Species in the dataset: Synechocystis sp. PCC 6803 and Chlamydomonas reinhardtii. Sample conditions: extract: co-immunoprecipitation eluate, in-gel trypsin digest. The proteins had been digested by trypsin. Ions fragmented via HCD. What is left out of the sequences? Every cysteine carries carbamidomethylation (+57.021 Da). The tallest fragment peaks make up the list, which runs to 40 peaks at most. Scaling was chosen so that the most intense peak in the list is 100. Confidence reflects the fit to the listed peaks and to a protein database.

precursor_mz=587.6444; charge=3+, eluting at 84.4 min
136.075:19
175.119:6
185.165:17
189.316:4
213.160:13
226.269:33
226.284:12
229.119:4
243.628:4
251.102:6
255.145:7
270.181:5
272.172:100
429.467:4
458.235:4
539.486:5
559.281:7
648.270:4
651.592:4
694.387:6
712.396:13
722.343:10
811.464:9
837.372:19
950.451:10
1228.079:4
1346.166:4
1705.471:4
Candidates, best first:
1) VLGLGGSQVIDYTADPR	0.99
Modified residues: none | Monoisotopic mass: 1759.9105 Da | Precursor error: +0.5 ppm | Intensity explained: 74% | Cleavages seen: 10 of 16 | Precursor neutral mass: 1759.911 Da | Order not shown by the fragments: V1-L2, L4-Q8, A14-D15
Annotation:
272.172 y2
136.075 imm Y
837.372 y7
185.165 a2
213.160 b2
712.396 b8
950.451 y8
722.343 y6
811.464 b9
559.281 y5
255.145 y2-NH3
175.119 y1
694.387 b8-H2O
270.181 b3
229.119 int(ID)
458.235 y4